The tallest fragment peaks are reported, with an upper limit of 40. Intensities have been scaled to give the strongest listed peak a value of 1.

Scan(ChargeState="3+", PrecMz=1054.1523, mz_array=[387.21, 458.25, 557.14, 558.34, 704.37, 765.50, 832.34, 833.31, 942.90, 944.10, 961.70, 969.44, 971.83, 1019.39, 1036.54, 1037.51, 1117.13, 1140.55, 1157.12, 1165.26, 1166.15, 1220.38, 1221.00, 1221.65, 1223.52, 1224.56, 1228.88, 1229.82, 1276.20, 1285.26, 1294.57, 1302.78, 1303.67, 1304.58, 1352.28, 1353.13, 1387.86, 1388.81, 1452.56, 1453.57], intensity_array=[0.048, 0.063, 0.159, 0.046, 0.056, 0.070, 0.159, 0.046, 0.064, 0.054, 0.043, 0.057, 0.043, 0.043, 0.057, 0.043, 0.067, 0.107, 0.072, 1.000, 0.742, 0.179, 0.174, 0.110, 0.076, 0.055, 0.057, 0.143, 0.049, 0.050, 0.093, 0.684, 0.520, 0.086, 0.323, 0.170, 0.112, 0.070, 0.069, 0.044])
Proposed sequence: C(cam)PEAVFQPSFLGMESSGIHETTYNSIMK (high)
Molecular formula: C138H210N34O45S3; Monoisotopic mass: 3159.4351 Da; Mass error: -0.0 ppm; Matched intensity: 53%; Observed mass: 3159.435 Da; Stretches of unproven order: C1-E3, P8-L11, G12-I18, H19-Y23, N24-K28
Marked peaks:
  1223.52 y10
  942.90 y17^2+
  1165.26 y21^2+
  1302.78 y23^2+
  1352.28 y24^2+
  1387.86 y25^2+
  387.21 b3
  458.25 b4
  557.14 b5
  704.37 b6
  832.34 b7
  969.44 b18^2+
  1285.26 b23^2+
  1276.20 b23-18^2+
  1220.38 y22-18^2+ or y22-17^2+
  558.34 b5 13C
  833.31 b7 13C
  1224.56 y10 13C

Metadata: Sample: Magallana gigas. Experimental condition: material: gill mitochondria; extract: phosphoprotein-enriched mitochondrial proteins. Peptides were generated by digestion with trypsin. Fragment tolerance: 0.5 m/z.